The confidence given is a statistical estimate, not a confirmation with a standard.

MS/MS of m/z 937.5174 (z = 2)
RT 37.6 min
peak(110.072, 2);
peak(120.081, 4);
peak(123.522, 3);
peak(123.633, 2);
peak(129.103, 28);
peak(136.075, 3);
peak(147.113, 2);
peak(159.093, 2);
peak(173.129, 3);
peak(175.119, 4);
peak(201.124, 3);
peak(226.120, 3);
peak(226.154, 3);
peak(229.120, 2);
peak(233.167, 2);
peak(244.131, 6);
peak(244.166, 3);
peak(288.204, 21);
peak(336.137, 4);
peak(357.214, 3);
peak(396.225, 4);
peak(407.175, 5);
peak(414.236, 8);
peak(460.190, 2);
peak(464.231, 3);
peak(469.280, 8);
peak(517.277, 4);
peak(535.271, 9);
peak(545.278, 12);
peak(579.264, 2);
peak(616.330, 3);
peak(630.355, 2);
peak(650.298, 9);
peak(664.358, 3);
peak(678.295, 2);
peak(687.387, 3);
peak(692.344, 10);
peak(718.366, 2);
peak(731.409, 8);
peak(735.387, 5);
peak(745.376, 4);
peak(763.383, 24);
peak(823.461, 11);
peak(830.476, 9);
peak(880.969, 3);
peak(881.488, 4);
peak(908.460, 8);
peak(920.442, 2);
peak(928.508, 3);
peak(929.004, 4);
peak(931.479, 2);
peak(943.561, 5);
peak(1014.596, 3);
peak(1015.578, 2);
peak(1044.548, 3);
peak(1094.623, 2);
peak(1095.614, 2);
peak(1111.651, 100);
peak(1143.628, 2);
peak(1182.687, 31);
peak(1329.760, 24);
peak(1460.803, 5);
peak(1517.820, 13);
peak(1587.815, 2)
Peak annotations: 175.119 y1 +R; 288.204 y2 +L; 517.277 y4 +ND; 630.355 y5 +I; 731.409 y6 +T; 830.476 y7 +V; 943.561 y8 +I; 1014.596 y9 +A; 1111.651 y10 +P; 1182.687 y11 +A; 1329.760 y12 +F; 1460.803 y13 +M; 1517.820 y14 +G; 823.461 y15^2 +K; 880.969 y16^2 +D; 229.120 b2 +ID; 357.214 b3 +K; 414.236 b4 +G; 545.278 b5 +M; 692.344 b6 +F; 763.383 b7 +A; 931.479 b9 +PA; 1044.548 b10 +I; 1143.628 b11 +V; 1094.623 y10-NH3; 396.225 b4-H2O; 745.376 b7-H2O; 201.124 a2; 735.387 a7; 928.508 parent-H2O^2; 929.004 parent-NH3^2; 244.131 int DK; 336.137 int GMF; 407.175 int GMFA; 464.231 int KGMF; 120.081 immonium F
Call: IDKGMFAPAIVTINDLR
Confidence in the match: 99%
Also possible: nothing close
PTMs: none; Precursor error: +3.8 ppm; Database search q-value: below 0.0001; Neutral mass: 1873.020 Da; Order not shown by the fragments: N14-D15

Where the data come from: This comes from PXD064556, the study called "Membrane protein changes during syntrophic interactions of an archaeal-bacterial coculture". The study's record names Nitratidesulfovibrio vulgaris str. Hildenborough and Methanococcus maripaludis S2. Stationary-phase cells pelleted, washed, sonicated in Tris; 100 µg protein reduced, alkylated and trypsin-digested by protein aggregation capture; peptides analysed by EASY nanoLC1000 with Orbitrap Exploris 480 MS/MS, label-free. Experimental condition: treatment: monoculture; material: whole cells; medium: CCMA medium, anaerobic, 37 °C; time: stationary phase. The digesting enzyme was trypsin. The fragmentation method was HCD, and the measurements were made on Orbitrap Exploris 480.